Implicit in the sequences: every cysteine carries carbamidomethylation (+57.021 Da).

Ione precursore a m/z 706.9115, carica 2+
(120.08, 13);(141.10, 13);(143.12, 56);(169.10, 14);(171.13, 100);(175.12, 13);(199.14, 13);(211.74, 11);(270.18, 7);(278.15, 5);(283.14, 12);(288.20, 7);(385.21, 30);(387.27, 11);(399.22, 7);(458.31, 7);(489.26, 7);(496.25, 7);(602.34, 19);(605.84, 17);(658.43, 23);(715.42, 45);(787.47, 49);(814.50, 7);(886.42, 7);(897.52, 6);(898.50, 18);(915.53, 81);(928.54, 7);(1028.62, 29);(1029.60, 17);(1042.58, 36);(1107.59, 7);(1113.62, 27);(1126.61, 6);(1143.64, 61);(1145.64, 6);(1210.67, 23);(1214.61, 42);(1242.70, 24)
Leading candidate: AVVDIQESLAVLR 99%
Error: +3.5 ppm | Matched intensity: 50% | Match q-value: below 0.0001 | Source protein: Hypothetical epimerase/dehydratase (BruAb1_0532, Q57EL3) | Protein positions: 589-601 | Protein's organism: Brucella abortus | Precursor neutral mass: 1411.808 Da | Residues whose order the peaks leave open: A1-V2, S8-L9
Matched peaks: 143.12 (a2), 175.12 (y1), 199.14 (int VV), 270.18 (b3), 288.20 (y2), 385.21 (b4), 387.27 (y3), 458.31 (y4), 658.43 (y6), 787.47 (y7), 897.52 (y8-H2O), 898.50 (y8-NH3), 915.53 (y8), 1028.62 (y9), 1126.61 (y10-NH3), 1143.64 (y10), 1242.70 (y11)
Likely interfering peptide: GFPANNVLLWGAR (2+), giving 489.26 (y4), 602.34 (y5), 715.42 (y6), 814.50 (y7), 928.54 (y8), 1042.58 (y9), 1113.62 (y10), 1210.67 (y11)

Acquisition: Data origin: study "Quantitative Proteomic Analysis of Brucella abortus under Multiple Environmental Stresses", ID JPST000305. Organism: Brucella abortus. Sample conditions: strain: 104-M; material: cells. Proteolysis: trypsin. What were the spectra measured on? Q Exactive.